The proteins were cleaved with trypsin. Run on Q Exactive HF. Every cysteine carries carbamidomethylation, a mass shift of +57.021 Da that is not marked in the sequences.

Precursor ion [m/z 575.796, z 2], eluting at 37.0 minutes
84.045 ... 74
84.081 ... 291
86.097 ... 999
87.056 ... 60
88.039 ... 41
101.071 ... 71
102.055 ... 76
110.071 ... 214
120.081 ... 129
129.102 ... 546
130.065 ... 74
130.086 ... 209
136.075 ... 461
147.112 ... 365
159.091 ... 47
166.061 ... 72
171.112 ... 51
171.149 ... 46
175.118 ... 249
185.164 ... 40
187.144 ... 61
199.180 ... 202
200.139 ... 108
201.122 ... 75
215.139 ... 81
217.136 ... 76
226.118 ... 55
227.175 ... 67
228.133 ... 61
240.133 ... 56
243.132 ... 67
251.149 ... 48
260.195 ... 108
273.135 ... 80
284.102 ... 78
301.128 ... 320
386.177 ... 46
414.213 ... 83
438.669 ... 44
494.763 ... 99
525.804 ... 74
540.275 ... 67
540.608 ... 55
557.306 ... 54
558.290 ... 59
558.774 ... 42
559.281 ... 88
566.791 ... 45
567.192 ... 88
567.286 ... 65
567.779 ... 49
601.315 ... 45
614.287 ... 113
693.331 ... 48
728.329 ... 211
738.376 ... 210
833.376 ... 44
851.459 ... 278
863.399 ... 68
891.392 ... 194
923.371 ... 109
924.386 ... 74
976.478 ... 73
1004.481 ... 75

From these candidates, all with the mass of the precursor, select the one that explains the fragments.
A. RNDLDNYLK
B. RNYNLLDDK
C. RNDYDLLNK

Selected: A, RNDLDNYLK. Number of matched b and y ions: 7 for A, 2 for B and 3 for C.

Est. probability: 99%
Ion assignments: immonium K-NH3 = 84.08, immonium L/I = 86.10, immonium N = 87.06, immonium D = 88.04, y1-H2O = 129.10, y1-NH3 = 130.09, immonium Y = 136.08, y1 = 147.11, y2 = 260.20, b3 = 386.18, parent-H2O²⁺ = 566.79, parent-NH3²⁺ = 567.29, b5 = 614.29, b6 = 728.33, a7 = 863.40, b7 = 891.39, y8-H2O = 976.48, b8 = 1004.48